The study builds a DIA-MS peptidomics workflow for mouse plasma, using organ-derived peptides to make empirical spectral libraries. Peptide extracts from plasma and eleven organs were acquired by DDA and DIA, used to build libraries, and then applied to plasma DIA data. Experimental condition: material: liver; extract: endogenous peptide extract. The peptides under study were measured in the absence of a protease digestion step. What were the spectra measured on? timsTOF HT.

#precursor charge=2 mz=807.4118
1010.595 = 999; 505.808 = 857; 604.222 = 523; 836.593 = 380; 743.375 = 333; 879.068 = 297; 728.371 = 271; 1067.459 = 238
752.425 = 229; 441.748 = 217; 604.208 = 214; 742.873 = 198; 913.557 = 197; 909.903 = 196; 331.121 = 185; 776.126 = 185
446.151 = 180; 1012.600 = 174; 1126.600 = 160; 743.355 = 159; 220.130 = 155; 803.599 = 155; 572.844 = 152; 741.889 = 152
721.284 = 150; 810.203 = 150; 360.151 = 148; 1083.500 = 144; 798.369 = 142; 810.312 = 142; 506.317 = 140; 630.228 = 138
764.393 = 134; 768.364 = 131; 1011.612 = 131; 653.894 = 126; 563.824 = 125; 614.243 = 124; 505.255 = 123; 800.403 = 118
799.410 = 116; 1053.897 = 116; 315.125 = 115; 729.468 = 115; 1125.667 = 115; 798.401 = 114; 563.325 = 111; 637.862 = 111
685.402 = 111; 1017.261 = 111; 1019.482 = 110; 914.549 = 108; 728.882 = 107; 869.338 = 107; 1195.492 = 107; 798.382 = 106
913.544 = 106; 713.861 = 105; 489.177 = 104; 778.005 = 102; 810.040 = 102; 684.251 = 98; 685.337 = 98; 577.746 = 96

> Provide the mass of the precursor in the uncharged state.
1612.809 Da. Working: subtract the proton mass 1.00728 from the m/z, then multiply by 2.

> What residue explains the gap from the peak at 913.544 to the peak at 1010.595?
The residue mass of proline (P) is 97.053, which matches the gap of 97.051.

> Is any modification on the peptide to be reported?
None to report.

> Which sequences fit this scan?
{"ASNSEDPPSVVEVRK": "confident, 99%"}

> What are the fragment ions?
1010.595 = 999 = y9; 505.808 = 857 = y9++; 604.222 = 523 = b6; 836.593 = 380 = n/a; 743.375 = 333 = n/a; 879.068 = 297 = n/a; 728.371 = 271 = y13++; 1067.459 = 238 = n/a
752.425 = 229 = n/a; 441.748 = 217 = n/a; 604.208 = 214 = n/a; 742.873 = 198 = n/a; 913.557 = 197 = n/a; 909.903 = 196 = n/a; 331.121 = 185 = n/a; 776.126 = 185 = n/a
446.151 = 180 = int(NSED); 1012.600 = 174 = n/a; 1126.600 = 160 = n/a; 743.355 = 159 = n/a; 220.130 = 155 = n/a; 803.599 = 155 = n/a; 572.844 = 152 = n/a; 741.889 = 152 = n/a
721.284 = 150 = n/a; 810.203 = 150 = n/a; 360.151 = 148 = b4; 1083.500 = 144 = b11; 798.369 = 142 = n/a; 810.312 = 142 = n/a; 506.317 = 140 = n/a; 630.228 = 138 = n/a
764.393 = 134 = n/a; 768.364 = 131 = n/a; 1011.612 = 131 = n/a; 653.894 = 126 = n/a; 563.824 = 125 = y10++ 13C; 614.243 = 124 = n/a; 505.255 = 123 = n/a; 800.403 = 118 = n/a
799.410 = 116 = n/a; 1053.897 = 116 = n/a; 315.125 = 115 = n/a; 729.468 = 115 = y6; 1125.667 = 115 = n/a; 798.401 = 114 = precursor-H2O++; 563.325 = 111 = y10++; 637.862 = 111 = n/a
685.402 = 111 = n/a; 1017.261 = 111 = n/a; 1019.482 = 110 = n/a; 914.549 = 108 = y8 13C; 728.882 = 107 = n/a; 869.338 = 107 = n/a; 1195.492 = 107 = b12-NH3; 798.382 = 106 = n/a
913.544 = 106 = y8; 713.861 = 105 = n/a; 489.177 = 104 = n/a; 778.005 = 102 = n/a; 810.040 = 102 = n/a; 684.251 = 98 = b7-NH3; 685.337 = 98 = n/a; 577.746 = 96 = n/a